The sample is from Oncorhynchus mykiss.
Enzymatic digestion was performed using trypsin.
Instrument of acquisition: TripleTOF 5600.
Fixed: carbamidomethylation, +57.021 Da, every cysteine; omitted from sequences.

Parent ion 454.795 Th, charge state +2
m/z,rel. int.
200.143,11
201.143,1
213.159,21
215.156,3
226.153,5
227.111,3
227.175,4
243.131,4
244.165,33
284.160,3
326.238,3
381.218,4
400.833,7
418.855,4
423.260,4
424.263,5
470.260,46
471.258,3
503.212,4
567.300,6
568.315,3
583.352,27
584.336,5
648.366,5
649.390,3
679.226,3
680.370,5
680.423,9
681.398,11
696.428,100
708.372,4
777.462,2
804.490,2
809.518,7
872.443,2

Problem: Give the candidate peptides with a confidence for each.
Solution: VILLPEPK
Est. probability: 0.99

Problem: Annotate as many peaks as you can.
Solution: 213.159 (b2), 226.153 (y2-H2O), 227.175 (int(IL)), 244.165 (y2), 470.260 (y4), 696.428 (y6), 809.518 (y7)

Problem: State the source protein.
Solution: Vesicle amine transport 1 (LOC110491670, A0A8C7PG49), residues 400 to 407.

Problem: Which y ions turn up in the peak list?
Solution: y2, y4, y6 and y7.

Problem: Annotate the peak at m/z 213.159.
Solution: m/z 213.159 is assigned as b2, that is, the first 2 residues (VI), charge 1+.